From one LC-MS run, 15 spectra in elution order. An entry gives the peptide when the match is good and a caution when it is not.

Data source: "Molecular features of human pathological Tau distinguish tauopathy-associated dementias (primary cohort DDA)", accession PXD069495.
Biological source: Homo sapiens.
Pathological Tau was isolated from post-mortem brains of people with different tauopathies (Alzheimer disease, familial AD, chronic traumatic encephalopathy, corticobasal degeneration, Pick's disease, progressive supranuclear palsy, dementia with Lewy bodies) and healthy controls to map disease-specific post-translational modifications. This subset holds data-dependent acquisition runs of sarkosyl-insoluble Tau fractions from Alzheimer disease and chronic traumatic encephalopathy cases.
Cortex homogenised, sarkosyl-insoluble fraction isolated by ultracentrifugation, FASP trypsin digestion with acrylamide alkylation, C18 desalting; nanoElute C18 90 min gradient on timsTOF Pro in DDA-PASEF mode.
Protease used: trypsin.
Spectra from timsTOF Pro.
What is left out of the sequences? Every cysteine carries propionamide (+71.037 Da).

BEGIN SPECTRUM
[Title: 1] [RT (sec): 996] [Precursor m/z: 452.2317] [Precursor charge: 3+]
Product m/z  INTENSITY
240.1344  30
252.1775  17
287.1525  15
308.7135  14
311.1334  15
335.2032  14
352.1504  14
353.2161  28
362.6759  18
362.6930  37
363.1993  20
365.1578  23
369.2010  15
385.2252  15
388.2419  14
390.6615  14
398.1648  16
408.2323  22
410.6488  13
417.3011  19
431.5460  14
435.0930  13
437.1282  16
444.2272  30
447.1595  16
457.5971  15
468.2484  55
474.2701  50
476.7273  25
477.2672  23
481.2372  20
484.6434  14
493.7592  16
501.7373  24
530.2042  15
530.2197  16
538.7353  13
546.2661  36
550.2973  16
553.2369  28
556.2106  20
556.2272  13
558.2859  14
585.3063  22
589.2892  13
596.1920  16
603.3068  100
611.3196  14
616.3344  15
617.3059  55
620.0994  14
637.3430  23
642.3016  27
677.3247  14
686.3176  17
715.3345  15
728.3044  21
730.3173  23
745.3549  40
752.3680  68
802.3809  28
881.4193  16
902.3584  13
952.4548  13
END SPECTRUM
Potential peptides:
1) (pyro)-EKLDFHEAQQK | outside chance
Peaks accounted for:
m/z 603.31: y5
m/z 752.37: b6
m/z 468.25: b4
m/z 474.27: y4
m/z 444.23: y7 2+
m/z 240.13: b2
m/z 353.22: b3
m/z 476.73: b8 2+
m/z 501.74: y8 2+
m/z 585.31: y5-H2O
m/z 881.42: b7
m/z 558.29: y9 2+
m/z 335.20: b3-H2O
m/z 952.45: b8

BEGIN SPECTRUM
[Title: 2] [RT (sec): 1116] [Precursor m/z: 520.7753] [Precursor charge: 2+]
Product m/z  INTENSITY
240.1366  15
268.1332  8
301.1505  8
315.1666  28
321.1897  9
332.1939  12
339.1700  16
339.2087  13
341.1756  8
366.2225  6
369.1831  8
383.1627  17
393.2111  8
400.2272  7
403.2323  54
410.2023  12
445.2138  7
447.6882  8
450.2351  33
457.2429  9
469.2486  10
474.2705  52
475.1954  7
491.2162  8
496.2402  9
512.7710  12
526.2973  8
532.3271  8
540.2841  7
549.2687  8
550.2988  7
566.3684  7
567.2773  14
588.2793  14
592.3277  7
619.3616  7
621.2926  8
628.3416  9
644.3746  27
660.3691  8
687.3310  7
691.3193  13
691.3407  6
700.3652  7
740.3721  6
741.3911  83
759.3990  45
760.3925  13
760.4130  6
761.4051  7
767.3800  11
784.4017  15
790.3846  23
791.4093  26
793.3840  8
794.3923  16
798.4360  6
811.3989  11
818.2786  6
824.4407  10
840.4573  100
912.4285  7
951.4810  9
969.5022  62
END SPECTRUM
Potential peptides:
1) AEVN(-nh3)GLAAQGK | favoured
Peaks accounted for:
m/z 840.46: y9
m/z 741.39: y8
m/z 969.50: y10
m/z 403.23: y4
m/z 474.27: y5
m/z 315.17: y3-NH3
m/z 644.37: y7
m/z 339.17: int N(-nh3)GLA
m/z 567.28: b6
m/z 332.19: y3
m/z 951.48: y10-H2O
m/z 457.24: y5-NH3
m/z 549.27: b6-H2O
m/z 621.29: b7-NH3
m/z 691.34: b8-H2O

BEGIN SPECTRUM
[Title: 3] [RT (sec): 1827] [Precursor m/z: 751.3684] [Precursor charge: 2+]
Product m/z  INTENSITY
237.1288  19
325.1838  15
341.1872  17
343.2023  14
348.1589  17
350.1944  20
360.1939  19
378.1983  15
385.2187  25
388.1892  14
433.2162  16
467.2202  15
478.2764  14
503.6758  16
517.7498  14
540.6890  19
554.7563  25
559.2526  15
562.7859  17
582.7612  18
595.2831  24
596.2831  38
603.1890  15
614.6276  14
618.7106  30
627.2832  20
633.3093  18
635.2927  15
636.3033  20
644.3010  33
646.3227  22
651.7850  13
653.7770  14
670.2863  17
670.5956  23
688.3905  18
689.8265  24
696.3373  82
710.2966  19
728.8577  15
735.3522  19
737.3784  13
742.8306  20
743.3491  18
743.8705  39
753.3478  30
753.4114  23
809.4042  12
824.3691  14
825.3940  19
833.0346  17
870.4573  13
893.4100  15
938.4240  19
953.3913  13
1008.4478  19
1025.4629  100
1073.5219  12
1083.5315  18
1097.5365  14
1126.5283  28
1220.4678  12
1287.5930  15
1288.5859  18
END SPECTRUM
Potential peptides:
1) ITYVSNQTYQER | secure
Chemical formula: C65H100N18O23
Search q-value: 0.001
Order not shown by the fragments: I1-T2, N6-T8, Y9-R12
Peaks accounted for:
m/z 1025.46: y8
m/z 644.30: y10 2+
m/z 595.28: y4
m/z 938.42: y7
m/z 360.19: b3-H2O
m/z 1288.59: y10 isotope
m/z 635.29: y10-H2O 2+
m/z 1287.59: y10
m/z 378.20: b3

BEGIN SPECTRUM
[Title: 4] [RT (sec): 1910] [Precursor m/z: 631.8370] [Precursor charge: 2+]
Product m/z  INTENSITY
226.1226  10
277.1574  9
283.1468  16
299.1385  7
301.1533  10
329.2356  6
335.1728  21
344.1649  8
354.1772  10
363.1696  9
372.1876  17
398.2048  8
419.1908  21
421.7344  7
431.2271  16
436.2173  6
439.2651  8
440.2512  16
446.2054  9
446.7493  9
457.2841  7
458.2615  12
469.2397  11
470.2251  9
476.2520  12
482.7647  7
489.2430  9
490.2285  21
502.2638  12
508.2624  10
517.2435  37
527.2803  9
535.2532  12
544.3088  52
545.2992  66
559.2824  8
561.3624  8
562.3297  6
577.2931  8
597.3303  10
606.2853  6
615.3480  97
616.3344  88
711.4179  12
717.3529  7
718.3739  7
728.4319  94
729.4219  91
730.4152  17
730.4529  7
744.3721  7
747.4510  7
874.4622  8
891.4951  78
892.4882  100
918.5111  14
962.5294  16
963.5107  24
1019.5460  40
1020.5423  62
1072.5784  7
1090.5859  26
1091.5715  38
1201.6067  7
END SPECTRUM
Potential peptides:
1) ATAGAYIASQT(-h2o)VK | probable
Chemical formula: C56H91N15O18
Order not shown by the fragments: A1-T2, Q10-K13
Peaks accounted for:
m/z 615.35: y6
m/z 728.43: y7
m/z 891.50: y8
m/z 544.31: y5
m/z 1019.55: y10
m/z 517.24: b6-H2O
m/z 1090.59: y11
m/z 372.19: b5
m/z 962.53: y9
m/z 440.25: y4-NH3
m/z 535.25: b6
m/z 354.18: b5-H2O
m/z 597.33: y6-H2O
m/z 226.12: b3-H2O
m/z 301.15: b4
m/z 527.28: y5-NH3
m/z 363.17: int AGAY
m/z 277.16: int YI
m/z 398.20: int SQT(-h2o)V
m/z 439.27: y4-H2O
m/z 874.46: y8-NH3
m/z 457.28: y4
m/z 1072.58: y11-H2O

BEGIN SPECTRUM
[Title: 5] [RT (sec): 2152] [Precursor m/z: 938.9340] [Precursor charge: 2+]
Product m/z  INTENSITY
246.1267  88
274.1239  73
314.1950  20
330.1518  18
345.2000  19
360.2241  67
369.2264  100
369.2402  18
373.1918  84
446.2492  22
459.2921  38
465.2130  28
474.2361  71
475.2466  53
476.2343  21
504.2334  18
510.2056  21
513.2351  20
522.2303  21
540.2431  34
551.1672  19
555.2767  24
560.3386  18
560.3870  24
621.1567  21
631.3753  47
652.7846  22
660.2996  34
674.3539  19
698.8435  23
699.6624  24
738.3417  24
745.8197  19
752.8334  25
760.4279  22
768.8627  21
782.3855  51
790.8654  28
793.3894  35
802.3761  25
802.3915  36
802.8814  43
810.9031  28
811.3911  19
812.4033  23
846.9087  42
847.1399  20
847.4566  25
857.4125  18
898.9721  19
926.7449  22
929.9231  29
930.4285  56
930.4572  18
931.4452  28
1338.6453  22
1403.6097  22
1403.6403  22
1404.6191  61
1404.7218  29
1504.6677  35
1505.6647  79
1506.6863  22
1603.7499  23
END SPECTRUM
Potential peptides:
1) CVVTGEDGS(-h2o)ESEATVNVK | outside chance
2) CVVTGED(-h2o)GSESEATVNVK | outside chance
3) CVVTGEDGSE(-h2o)SEATVNVK | outside chance
4) CVVTGE(-h2o)DGSESEATVNVK | outside chance
Too few site-determining ions to place the modification firmly.
Peaks accounted for, assuming the first:
m/z 246.13: a2
m/z 373.19: b3
m/z 274.12: b2
m/z 474.24: b4
m/z 360.22: y3
m/z 930.43: prec-NH3 2+
m/z 631.38: y6
m/z 802.88: y16 2+ isotope
m/z 459.29: y4
m/z 1504.67: y15
m/z 660.30: b6
m/z 929.92: prec-H2O 2+
m/z 802.38: y16 2+
m/z 752.83: y15 2+
m/z 847.46: y8
m/z 1603.75: y16
m/z 760.43: y7
m/z 1403.64: y14
m/z 345.20: a3
m/z 560.34: y5

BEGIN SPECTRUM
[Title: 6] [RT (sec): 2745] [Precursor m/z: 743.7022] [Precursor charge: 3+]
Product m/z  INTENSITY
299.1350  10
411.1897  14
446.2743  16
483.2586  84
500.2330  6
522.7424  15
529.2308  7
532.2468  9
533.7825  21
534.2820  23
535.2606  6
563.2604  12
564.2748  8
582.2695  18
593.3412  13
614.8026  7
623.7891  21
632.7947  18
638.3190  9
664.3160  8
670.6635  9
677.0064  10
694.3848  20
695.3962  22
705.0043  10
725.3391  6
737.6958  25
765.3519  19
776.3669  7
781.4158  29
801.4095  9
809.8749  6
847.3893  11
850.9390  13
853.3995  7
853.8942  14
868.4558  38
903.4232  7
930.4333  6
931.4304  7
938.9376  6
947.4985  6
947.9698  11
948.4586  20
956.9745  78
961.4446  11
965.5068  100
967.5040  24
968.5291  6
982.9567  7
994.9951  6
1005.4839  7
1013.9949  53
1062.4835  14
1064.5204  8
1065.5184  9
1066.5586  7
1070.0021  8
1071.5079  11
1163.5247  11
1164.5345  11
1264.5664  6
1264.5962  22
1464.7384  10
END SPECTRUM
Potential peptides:
1) TTNPDVHPTEATPSSTFTGIR | secure
Chemical formula: C95H149N27O35
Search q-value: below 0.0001
Order not shown by the fragments: P4-D5, P8-A11, T18-R21
Peaks accounted for:
m/z 965.51: y9
m/z 483.26: y9 2+
m/z 956.97: y18 2+
m/z 1013.99: y19 2+
m/z 868.46: y8
m/z 781.42: y7
m/z 737.70: prec-H2O 3+
m/z 534.28: y10 2+ isotope
m/z 533.78: y10 2+
m/z 623.79: b12-H2O 2+
m/z 948.46: y18-NH3 2+
m/z 694.38: y6
m/z 765.35: b7
m/z 632.79: b12 2+
m/z 582.27: b11 2+
m/z 446.27: y4
m/z 850.94: y16 2+
m/z 593.34: y5
m/z 1164.53: b11 isotope
m/z 947.97: y18-H2O 2+
m/z 1163.52: b11
m/z 1464.74: y14
m/z 299.14: b3-H2O
m/z 801.41: y15 2+
m/z 638.32: y18 3+
m/z 1064.52: y20 2+
m/z 1005.48: y19-NH3 2+
m/z 529.23: b5
m/z 1066.56: y10
m/z 809.87: b16-H2O 2+
m/z 947.50: y9-H2O
m/z 500.23: int PTEAT
m/z 1264.57: b12

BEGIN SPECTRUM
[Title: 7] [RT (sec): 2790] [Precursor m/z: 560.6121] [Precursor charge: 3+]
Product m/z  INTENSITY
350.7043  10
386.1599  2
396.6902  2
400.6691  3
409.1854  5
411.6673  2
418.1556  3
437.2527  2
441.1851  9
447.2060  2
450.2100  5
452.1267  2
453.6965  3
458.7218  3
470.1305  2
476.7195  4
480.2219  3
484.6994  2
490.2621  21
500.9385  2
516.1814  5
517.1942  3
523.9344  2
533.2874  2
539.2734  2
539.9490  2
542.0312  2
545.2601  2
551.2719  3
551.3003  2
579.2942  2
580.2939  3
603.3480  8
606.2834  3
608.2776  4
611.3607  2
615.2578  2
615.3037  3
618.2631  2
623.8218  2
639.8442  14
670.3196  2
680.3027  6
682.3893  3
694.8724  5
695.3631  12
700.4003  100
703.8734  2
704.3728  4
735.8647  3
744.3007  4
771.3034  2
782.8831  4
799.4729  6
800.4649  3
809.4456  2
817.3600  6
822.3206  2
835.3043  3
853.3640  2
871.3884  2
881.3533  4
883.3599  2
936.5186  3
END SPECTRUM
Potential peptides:
1) (fo)-NMQNVEHVPLSLDR | probable
Chemical formula: C70H114N22O24S
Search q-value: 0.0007
Order not shown by the fragments: N1-M2, S11-R14
Peaks accounted for:
m/z 700.40: y6
m/z 490.26: y4
m/z 639.84: y11 2+
m/z 695.36: y12-NH3 2+
m/z 350.70: y6 2+
m/z 441.19: b7 2+
m/z 603.35: y5
m/z 799.47: y7
m/z 516.18: b4
m/z 694.87: y12-H2O 2+
m/z 881.35: b7
m/z 744.30: b6
m/z 704.37: y12 2+ isotope
m/z 682.39: y6-H2O
m/z 480.22: int NVEH
m/z 936.52: y8
m/z 703.87: y12 2+
m/z 533.29: y9 2+
m/z 615.26: b5
m/z 853.36: a7

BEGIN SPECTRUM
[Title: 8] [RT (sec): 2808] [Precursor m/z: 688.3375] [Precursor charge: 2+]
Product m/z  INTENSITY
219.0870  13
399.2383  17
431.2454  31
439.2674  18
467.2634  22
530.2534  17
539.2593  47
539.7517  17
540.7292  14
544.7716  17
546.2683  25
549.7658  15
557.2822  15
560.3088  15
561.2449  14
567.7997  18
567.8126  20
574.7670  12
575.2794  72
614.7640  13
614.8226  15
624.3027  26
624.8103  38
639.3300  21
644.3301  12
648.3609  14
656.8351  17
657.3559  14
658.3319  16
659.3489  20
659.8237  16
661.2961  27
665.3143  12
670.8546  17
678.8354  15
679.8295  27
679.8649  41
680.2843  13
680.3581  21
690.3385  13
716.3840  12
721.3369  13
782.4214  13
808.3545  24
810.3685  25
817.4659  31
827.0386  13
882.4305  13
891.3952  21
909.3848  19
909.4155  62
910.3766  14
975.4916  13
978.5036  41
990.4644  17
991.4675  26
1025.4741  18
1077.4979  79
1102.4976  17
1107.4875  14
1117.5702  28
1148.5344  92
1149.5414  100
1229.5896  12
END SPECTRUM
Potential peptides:
1) GAVASVT(-h2o)FDDFHK | uncertain
2) GAVAS(-h2o)VTFDDFHK | outside chance
Too few site-determining ions to place the modification firmly.
Peaks accounted for, assuming the first:
m/z 1149.54: y10 isotope
m/z 1148.53: y10
m/z 1077.50: y9
m/z 539.26: y9 2+
m/z 624.81: y11 2+ isotope
m/z 431.25: y3
m/z 661.30: y5
m/z 679.83: prec-NH3 2+
m/z 624.30: y11 2+
m/z 546.27: y4
m/z 808.35: y6
m/z 467.26: b6-H2O
m/z 891.40: y7
m/z 990.46: y8
m/z 530.25: y9-H2O 2+
m/z 659.82: y12 2+
m/z 574.77: y10 2+
m/z 1229.59: y11-H2O

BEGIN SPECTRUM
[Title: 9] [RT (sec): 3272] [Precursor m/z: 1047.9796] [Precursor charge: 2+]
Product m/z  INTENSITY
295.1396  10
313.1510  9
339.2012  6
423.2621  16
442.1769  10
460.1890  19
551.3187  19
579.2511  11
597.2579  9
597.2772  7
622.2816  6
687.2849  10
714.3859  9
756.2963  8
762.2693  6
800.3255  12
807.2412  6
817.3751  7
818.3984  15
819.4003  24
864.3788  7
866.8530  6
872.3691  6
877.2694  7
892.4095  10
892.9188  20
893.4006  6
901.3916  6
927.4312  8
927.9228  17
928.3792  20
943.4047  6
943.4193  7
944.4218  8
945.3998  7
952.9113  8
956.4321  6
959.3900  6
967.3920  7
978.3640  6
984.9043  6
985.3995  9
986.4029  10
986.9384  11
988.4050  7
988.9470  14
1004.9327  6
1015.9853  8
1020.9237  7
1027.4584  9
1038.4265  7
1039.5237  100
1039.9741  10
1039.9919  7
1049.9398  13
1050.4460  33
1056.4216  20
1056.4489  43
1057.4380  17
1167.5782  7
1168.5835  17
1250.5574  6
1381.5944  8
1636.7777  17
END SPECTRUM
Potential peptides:
1) (fo)-ATQMPEGGQGAPPMYQLYK | favoured
2) AT(fo)QMPEGGQGAPPMYQLYK | outside chance
Too few site-determining ions to place the modification firmly.
Peaks accounted for, assuming the first:
m/z 1039.52: y8
m/z 1056.45: b11
m/z 928.38: b9
m/z 460.19: b4
m/z 551.32: y4
m/z 423.26: y3
m/z 818.40: y15 2+
m/z 800.33: b8
m/z 986.40: b10 isotope
m/z 442.18: b4-H2O
m/z 985.40: b10
m/z 714.39: y5
m/z 1381.59: b14
m/z 1167.58: y10
m/z 967.39: b10-H2O
m/z 1038.43: b11-H2O
m/z 1250.56: b13

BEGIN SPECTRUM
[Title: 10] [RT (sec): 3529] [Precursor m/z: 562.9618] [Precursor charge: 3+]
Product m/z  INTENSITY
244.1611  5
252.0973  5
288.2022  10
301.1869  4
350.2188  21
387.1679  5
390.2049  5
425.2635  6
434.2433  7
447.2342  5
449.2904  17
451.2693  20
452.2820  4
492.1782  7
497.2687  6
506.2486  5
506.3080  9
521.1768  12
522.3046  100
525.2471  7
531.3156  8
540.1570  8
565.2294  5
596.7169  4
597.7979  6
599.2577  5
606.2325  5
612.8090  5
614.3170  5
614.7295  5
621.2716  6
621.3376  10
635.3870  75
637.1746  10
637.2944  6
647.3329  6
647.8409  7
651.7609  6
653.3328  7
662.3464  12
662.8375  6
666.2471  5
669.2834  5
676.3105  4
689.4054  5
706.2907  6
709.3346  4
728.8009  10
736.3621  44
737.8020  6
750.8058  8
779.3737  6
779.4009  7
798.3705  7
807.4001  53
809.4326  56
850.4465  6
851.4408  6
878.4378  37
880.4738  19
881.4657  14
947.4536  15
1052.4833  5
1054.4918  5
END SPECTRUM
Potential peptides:
1) VHLVGDDAACIAYIR | secure
Chemical formula: C74H119N21O22S
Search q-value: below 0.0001
Order not shown by the fragments: V1-L3, I14-R15
Peaks accounted for:
m/z 522.30: y4
m/z 635.39: y5
m/z 809.43: y6
m/z 807.40: b8
m/z 736.36: b7
m/z 878.44: b9
m/z 350.22: b3
m/z 451.27: y3
m/z 880.47: y7
m/z 449.29: b4
m/z 288.20: y2
m/z 621.34: b6
m/z 506.31: b5
m/z 434.24: y3-NH3
m/z 779.40: a8
m/z 850.45: a9
m/z 1052.48: b10

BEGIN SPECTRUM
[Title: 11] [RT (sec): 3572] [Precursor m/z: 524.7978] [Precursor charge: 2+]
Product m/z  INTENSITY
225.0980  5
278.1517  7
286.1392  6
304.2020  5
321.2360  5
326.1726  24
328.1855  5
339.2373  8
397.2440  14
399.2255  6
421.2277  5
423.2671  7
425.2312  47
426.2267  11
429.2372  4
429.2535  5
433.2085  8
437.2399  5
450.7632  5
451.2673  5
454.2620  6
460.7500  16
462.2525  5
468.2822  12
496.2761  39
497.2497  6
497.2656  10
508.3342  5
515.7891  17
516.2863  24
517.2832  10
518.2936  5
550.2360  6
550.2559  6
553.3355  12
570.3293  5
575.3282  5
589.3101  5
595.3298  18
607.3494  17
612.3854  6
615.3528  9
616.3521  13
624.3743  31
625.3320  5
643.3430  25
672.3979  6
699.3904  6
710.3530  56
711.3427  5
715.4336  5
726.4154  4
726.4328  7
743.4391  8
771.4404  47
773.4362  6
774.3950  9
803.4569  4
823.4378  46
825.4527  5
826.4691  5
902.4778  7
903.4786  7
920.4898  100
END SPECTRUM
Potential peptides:
1) KPLDVAFMK | secure
Chemical formula: C49H81N11O12S
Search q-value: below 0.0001
Order not shown by the fragments: none
Peaks accounted for:
m/z 920.49: y8
m/z 710.35: y6
m/z 771.44: b7
m/z 823.44: y7
m/z 496.28: int PLDVA
m/z 624.37: b6
m/z 643.34: int PLDVAF
m/z 326.17: int PLD
m/z 516.29: prec-NH3 2+
m/z 595.33: y5
m/z 515.79: prec-H2O 2+
m/z 607.35: b6-NH3
m/z 460.75: y8 2+
m/z 553.34: b5
m/z 743.44: a7
m/z 339.24: b3
m/z 433.21: int DVAF
m/z 903.48: y8-NH3
m/z 278.15: y2
m/z 902.48: b8
m/z 286.14: int DVA
m/z 399.23: int LDVA
m/z 454.26: b4
m/z 437.24: b4-NH3
m/z 328.19: int LDV

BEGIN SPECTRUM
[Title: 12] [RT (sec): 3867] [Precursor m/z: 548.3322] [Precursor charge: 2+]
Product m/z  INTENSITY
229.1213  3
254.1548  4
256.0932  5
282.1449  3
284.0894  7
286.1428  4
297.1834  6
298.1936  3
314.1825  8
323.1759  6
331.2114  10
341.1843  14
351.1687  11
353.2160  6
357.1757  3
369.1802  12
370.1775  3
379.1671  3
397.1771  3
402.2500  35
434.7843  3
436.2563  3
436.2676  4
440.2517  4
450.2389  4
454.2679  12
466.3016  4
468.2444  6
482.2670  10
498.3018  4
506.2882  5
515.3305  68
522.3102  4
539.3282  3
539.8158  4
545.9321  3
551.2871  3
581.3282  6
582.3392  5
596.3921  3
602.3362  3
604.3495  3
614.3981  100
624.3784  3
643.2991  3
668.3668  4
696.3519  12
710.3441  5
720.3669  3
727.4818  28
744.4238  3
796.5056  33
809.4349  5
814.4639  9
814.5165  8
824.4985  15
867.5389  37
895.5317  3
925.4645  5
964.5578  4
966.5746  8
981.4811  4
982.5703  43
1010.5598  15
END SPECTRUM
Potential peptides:
1) LDAS(-h2o)LVIAGVR | probable
Chemical formula: C49H86N14O14
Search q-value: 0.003
Order not shown by the fragments: G9-R11
Peaks accounted for:
m/z 614.40: y6
m/z 515.33: y5
m/z 982.57: y10
m/z 867.54: y9
m/z 402.25: y4
m/z 796.51: y8
m/z 727.48: y7
m/z 341.18: a4
m/z 454.27: a5
m/z 369.18: b4
m/z 351.17: b4-H2O
m/z 331.21: y3
m/z 482.27: b5
m/z 314.18: y3-NH3
m/z 353.22: int AS(-h2o)LV
m/z 581.33: b6
m/z 256.09: int DAS(-h2o)
m/z 539.82: prec-NH3 2+
m/z 498.30: y5-NH3
m/z 964.56: y10-H2O
m/z 539.33: prec-H2O 2+
m/z 282.14: b3-H2O
m/z 229.12: b2

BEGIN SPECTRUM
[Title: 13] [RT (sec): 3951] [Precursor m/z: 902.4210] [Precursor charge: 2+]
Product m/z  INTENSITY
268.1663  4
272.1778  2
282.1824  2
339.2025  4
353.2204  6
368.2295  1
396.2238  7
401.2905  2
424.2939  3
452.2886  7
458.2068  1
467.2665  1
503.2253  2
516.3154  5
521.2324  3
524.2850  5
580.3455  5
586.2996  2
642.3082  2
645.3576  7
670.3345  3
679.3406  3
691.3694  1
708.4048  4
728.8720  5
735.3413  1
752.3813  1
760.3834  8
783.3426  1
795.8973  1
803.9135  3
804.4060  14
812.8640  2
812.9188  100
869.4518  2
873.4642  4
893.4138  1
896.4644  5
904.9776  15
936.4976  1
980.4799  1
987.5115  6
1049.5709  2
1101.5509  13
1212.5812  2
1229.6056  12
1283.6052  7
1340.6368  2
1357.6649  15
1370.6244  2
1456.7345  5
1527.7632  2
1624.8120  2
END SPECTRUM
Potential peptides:
1) GSFAASPGPTFDAYYPR | uncertain
Peaks accounted for:
m/z 1283.61: y11
m/z 521.23: b6
m/z 642.31: y11 2+
m/z 1370.62: y12
m/z 503.23: b6-H2O
m/z 893.41: prec-H2O 2+

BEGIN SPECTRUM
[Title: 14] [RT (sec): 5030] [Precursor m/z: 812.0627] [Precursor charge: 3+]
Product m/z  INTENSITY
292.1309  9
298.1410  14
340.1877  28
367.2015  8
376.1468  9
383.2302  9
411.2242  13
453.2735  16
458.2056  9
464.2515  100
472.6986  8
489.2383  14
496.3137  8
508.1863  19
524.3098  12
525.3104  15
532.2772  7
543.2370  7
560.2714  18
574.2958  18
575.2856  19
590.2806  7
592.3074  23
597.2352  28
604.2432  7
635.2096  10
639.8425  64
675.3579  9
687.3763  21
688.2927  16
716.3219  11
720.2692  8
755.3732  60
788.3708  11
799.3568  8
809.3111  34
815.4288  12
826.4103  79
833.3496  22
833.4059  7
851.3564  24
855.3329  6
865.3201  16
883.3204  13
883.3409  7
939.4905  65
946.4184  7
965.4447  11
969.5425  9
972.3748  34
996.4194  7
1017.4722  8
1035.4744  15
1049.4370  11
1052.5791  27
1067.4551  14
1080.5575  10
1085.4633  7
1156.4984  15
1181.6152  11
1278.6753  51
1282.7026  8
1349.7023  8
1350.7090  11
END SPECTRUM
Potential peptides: unknown

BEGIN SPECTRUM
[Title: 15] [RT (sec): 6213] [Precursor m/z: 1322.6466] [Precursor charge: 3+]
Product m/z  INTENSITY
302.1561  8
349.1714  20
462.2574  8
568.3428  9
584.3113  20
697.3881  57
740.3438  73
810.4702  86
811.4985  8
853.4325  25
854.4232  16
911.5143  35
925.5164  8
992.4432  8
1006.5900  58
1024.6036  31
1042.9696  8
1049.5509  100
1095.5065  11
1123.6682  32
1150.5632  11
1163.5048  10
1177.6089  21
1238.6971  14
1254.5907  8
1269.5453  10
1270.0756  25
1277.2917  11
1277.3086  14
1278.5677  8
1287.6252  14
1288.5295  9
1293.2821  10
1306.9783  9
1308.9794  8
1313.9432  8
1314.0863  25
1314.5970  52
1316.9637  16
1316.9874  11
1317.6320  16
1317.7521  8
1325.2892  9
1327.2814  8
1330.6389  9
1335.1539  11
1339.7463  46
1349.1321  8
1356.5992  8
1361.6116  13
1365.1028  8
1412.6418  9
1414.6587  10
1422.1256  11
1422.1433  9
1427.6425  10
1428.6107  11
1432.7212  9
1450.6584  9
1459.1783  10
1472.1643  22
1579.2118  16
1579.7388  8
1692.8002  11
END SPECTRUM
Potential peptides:
1) EGGVQLLLTIVDTP(ox)GFGDAVDNSNCWQPVIDYIDSK | outside chance
2) EGGVQLLLTIVDTPGFGDAVDNSNCW(ox)QPVIDYIDSK | outside chance
Too few site-determining ions to place the modification firmly.
Peaks accounted for, assuming the first:
m/z 1049.55: y9
m/z 810.47: b8
m/z 740.34: y6
m/z 1006.59: b10-H2O
m/z 697.39: b7
m/z 1314.60: y23 2+ isotope
m/z 1339.75: b13
m/z 911.51: b9
m/z 1123.67: b11
m/z 1024.60: b10
m/z 853.43: y7
m/z 1314.09: y23 2+
m/z 1177.61: y10
m/z 349.17: y3
m/z 1316.96: prec-NH3 3+
m/z 1238.70: b12
m/z 1422.13: y25 2+
m/z 462.26: y4